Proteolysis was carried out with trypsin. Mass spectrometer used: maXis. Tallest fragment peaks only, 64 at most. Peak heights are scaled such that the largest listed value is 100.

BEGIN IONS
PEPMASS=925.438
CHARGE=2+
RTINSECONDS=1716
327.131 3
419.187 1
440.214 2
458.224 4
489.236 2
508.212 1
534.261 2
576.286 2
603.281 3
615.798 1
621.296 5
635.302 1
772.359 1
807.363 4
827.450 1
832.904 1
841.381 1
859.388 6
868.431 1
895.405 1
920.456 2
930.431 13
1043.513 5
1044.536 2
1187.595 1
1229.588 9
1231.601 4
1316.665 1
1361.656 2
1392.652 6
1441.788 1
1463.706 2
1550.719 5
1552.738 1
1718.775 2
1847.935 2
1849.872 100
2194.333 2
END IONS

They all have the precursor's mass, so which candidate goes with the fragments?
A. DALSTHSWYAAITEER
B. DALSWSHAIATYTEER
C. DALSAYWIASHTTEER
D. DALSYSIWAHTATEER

C; DALSAYWIASHTTEER.

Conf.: 0.99
Peaks accounted for: 1849.872 parent, 930.431 y8, 1229.588 y10, 859.388 y7, 1392.652 y11, 621.296 b6, 1043.513 y9, 1550.719 y13, 807.363 b7, 458.224 b5, 603.281 b6-H2O, 440.214 b5-H2O, 1463.706 y12, 920.456 b8, 534.261 y4, 772.359 y6, 635.302 y5, 841.381 y7-H2O